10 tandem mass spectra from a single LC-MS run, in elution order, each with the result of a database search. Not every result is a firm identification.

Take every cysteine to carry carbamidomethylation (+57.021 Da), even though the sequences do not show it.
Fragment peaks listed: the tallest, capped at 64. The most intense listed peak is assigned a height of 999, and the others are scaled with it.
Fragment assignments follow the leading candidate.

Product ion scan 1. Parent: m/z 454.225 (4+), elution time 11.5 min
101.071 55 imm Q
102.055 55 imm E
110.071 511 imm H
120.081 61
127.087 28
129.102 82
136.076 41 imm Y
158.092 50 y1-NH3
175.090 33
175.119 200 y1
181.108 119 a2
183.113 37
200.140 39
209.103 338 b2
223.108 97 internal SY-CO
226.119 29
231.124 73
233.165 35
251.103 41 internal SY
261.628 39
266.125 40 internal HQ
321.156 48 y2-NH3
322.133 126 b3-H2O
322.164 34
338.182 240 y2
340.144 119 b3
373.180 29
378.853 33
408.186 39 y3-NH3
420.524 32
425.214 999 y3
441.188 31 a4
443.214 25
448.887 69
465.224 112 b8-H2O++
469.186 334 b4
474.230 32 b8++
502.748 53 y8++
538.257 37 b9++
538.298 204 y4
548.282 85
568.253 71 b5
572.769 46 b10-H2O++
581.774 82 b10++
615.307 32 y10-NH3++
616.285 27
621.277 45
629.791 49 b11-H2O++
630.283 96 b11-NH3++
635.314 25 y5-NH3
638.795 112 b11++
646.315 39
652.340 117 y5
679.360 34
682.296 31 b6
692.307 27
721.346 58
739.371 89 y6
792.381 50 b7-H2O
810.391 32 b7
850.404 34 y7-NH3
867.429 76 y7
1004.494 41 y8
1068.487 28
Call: HAMEVNKHQSNISYR
Assignment confidence: 99%
Not ruled out: none in contention

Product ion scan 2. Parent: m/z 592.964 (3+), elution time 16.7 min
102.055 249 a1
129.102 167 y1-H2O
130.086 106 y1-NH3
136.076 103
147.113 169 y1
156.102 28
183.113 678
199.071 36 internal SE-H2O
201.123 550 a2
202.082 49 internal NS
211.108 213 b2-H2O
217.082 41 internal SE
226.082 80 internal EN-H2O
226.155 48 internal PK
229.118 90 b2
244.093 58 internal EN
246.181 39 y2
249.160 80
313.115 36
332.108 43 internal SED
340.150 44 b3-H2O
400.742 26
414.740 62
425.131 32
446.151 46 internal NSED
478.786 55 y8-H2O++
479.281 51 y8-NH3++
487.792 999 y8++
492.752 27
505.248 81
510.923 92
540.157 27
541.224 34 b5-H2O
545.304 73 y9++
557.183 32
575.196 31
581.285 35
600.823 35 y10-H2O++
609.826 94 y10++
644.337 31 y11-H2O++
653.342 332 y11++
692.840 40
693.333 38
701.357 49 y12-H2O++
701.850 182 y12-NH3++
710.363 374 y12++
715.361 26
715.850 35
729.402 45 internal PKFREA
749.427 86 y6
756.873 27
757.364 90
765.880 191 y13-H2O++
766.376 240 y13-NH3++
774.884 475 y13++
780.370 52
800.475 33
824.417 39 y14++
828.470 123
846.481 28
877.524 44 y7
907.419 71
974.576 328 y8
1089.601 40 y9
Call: EVENSEDPKFREAVK
Assignment confidence: 99%
Not ruled out: none in contention

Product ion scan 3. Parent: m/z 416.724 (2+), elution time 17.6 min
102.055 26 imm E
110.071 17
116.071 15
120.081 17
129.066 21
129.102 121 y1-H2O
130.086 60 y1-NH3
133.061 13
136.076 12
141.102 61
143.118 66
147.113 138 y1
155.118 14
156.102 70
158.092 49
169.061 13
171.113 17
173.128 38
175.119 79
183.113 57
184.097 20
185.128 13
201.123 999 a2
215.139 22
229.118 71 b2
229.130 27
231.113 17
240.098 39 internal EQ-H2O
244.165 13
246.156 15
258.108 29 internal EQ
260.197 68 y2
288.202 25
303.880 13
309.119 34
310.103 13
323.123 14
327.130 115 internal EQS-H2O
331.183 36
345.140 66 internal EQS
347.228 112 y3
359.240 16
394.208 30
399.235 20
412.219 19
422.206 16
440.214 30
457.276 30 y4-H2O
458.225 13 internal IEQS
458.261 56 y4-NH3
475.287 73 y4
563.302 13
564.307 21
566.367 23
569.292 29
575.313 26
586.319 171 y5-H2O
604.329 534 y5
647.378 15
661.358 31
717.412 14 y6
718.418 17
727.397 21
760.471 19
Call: DIEQSIK
Assignment confidence: 95%
Not ruled out: none in contention

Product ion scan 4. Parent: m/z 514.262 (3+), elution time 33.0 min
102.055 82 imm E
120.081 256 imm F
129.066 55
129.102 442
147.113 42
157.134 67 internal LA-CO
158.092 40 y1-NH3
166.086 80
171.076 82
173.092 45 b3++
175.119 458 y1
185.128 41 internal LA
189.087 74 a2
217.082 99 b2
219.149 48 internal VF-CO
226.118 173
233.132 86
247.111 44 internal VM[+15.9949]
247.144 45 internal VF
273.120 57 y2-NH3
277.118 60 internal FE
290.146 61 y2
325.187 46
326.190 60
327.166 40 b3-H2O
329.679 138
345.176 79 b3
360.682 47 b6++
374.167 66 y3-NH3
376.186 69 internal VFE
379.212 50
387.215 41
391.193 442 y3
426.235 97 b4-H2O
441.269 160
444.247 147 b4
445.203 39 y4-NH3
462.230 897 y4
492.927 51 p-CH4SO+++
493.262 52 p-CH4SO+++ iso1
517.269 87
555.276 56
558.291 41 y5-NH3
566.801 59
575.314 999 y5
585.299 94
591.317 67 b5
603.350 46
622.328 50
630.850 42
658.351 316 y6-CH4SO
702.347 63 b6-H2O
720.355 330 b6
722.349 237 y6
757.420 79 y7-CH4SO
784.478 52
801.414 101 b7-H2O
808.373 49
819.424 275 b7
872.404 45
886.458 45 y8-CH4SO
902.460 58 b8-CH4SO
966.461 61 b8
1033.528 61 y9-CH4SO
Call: TDKVFEVM[+15.9949]LATDR
Assignment confidence: 99%
Not ruled out: none in contention

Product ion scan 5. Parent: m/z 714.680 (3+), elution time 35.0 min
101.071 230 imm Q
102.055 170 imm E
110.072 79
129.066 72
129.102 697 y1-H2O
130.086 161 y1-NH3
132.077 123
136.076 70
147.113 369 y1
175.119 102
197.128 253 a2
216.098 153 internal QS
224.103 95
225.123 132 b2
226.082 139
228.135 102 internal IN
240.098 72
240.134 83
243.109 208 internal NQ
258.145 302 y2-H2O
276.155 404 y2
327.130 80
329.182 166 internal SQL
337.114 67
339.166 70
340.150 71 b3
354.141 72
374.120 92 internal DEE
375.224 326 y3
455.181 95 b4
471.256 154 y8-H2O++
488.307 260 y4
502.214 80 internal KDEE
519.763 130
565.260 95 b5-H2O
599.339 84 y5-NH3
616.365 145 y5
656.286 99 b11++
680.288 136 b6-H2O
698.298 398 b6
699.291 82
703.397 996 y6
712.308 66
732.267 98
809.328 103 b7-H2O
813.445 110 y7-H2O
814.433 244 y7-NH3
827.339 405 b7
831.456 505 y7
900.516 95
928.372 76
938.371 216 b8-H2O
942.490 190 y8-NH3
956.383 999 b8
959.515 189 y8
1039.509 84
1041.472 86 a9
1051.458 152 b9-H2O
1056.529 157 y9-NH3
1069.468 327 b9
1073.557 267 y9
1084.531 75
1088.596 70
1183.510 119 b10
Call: [-17.0265]-QLDDKDEEINQQSQLVEK
Assignment confidence: 99%
Not ruled out: none in contention

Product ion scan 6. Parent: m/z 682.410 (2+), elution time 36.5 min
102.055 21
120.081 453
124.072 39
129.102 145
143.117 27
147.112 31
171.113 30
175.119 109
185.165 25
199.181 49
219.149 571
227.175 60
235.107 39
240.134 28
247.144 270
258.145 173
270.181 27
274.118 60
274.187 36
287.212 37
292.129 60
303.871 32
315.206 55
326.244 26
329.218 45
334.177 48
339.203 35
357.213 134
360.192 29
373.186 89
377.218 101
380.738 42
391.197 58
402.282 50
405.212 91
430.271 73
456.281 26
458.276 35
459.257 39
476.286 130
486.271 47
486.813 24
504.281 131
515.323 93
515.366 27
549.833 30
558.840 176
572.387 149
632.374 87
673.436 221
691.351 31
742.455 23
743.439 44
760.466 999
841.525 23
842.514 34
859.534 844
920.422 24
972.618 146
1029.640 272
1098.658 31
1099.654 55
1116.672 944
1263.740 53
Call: no confident match

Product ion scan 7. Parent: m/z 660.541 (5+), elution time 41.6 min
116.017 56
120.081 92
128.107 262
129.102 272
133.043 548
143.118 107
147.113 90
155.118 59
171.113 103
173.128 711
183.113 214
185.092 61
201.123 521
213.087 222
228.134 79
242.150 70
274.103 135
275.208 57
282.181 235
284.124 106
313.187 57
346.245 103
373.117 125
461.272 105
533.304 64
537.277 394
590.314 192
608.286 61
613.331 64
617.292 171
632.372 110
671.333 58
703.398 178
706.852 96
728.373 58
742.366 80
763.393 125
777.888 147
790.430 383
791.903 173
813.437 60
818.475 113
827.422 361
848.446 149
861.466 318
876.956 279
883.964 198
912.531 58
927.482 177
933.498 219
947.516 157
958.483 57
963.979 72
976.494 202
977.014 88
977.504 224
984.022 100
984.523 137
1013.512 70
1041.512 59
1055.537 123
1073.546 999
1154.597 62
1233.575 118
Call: no confident match

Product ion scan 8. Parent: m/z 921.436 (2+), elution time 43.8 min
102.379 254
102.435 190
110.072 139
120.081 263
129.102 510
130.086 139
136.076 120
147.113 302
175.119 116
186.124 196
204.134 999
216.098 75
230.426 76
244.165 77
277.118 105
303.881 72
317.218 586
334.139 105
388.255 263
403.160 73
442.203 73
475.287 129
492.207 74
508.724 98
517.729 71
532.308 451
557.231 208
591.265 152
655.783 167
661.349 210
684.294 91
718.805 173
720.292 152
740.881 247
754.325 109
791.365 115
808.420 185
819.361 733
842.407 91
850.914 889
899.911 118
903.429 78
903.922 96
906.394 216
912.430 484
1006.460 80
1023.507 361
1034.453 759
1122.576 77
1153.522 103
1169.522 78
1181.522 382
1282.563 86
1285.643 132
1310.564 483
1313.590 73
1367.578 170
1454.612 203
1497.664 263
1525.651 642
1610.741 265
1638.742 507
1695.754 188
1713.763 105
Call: unidentified

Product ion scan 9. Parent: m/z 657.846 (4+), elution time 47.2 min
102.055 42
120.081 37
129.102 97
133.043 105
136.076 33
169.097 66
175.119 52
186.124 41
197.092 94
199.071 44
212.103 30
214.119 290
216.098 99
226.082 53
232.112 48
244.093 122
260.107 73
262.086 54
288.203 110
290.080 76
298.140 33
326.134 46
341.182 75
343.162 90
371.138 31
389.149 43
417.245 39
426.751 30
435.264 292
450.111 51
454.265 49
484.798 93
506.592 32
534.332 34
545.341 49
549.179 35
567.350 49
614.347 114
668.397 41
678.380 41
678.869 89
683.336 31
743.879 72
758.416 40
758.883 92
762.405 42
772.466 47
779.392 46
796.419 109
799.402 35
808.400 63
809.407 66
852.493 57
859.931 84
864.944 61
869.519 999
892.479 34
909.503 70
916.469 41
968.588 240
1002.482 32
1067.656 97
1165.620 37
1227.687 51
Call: unidentified

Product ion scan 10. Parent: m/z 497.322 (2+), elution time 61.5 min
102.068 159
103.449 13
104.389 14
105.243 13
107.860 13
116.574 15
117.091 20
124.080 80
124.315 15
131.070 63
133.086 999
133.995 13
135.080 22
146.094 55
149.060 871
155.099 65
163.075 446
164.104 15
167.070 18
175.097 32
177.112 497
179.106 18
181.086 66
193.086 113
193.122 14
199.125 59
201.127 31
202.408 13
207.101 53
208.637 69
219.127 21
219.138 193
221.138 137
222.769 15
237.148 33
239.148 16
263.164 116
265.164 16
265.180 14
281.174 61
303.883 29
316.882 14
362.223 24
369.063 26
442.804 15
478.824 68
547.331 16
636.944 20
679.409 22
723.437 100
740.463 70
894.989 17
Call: no reliable match

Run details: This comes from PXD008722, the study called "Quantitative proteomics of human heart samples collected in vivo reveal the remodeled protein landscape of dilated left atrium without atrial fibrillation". The sample is from Homo sapiens. Sample conditions: material: right atrium biopsy; clinical group: mitral valve regurgitation; fraction: 7. The protease here was trypsin. Peptides were fragmented with HCD and the spectra were recorded on Q Exactive.